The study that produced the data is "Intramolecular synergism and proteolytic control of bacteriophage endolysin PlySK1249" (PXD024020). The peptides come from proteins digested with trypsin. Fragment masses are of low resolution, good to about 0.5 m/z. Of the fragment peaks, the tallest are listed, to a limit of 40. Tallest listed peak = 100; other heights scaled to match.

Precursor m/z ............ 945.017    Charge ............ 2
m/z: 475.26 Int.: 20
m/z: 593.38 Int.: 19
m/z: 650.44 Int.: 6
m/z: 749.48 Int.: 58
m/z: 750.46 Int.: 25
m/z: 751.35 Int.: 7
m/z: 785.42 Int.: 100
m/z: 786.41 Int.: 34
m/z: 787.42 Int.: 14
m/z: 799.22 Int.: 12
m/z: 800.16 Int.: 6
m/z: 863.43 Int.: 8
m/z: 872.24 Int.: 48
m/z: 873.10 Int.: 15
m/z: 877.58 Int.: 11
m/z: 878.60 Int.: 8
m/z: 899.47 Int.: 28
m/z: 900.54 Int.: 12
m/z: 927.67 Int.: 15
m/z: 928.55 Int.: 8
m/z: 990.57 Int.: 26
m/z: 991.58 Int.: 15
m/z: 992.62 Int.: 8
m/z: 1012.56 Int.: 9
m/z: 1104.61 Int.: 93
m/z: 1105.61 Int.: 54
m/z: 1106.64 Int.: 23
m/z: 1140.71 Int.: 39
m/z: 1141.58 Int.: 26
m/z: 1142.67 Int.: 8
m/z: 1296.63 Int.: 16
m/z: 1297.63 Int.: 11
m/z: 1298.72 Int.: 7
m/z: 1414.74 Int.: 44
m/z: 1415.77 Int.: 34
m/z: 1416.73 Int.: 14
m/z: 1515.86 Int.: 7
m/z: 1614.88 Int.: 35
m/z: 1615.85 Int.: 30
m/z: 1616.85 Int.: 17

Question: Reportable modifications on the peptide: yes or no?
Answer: No modifications to list.

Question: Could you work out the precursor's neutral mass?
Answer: 1888.019 Da, calculated as (m/z − 1.00728) × 2.

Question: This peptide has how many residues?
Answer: It contains 18 residues.

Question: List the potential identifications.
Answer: AITHAVGVQLNPNVTVQQ (0.99)

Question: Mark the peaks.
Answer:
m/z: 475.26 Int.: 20 [y4]
m/z: 593.38 Int.: 19 [b6]
m/z: 650.44 Int.: 6 [b7]
m/z: 749.48 Int.: 58 [b8]
m/z: 750.46 Int.: 25 [b8 M+1]
m/z: 751.35 Int.: 7 [n/a]
m/z: 785.42 Int.: 100 [y7]
m/z: 786.41 Int.: 34 [y7 M+1]
m/z: 787.42 Int.: 14 [n/a]
m/z: 799.22 Int.: 12 [n/a]
m/z: 800.16 Int.: 6 [n/a]
m/z: 863.43 Int.: 8 [n/a]
m/z: 872.24 Int.: 48 [b17^2]
m/z: 873.10 Int.: 15 [n/a]
m/z: 877.58 Int.: 11 [b9]
m/z: 878.60 Int.: 8 [b9 M+1]
m/z: 899.47 Int.: 28 [y8]
m/z: 900.54 Int.: 12 [y8 M+1]
m/z: 927.67 Int.: 15 [n/a]
m/z: 928.55 Int.: 8 [n/a]
m/z: 990.57 Int.: 26 [b10]
m/z: 991.58 Int.: 15 [b10 M+1]
m/z: 992.62 Int.: 8 [n/a]
m/z: 1012.56 Int.: 9 [y9]
m/z: 1104.61 Int.: 93 [b11]
m/z: 1105.61 Int.: 54 [b11 M+1]
m/z: 1106.64 Int.: 23 [n/a]
m/z: 1140.71 Int.: 39 [y10]
m/z: 1141.58 Int.: 26 [y10 M+1]
m/z: 1142.67 Int.: 8 [n/a]
m/z: 1296.63 Int.: 16 [y12]
m/z: 1297.63 Int.: 11 [y12 M+1]
m/z: 1298.72 Int.: 7 [n/a]
m/z: 1414.74 Int.: 44 [b14]
m/z: 1415.77 Int.: 34 [b14 M+1]
m/z: 1416.73 Int.: 14 [n/a]
m/z: 1515.86 Int.: 7 [b15]
m/z: 1614.88 Int.: 35 [b16]
m/z: 1615.85 Int.: 30 [b16 M+1]
m/z: 1616.85 Int.: 17 [n/a]

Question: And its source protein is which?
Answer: Protein B (P09879, Streptococcus agalactiae), residues 192 to 209; the same sequence is also encoded elsewhere (other genes: 4).

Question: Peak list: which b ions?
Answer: b6, b7, b8, b9, b10, b11, b14, b15, b16 and b17.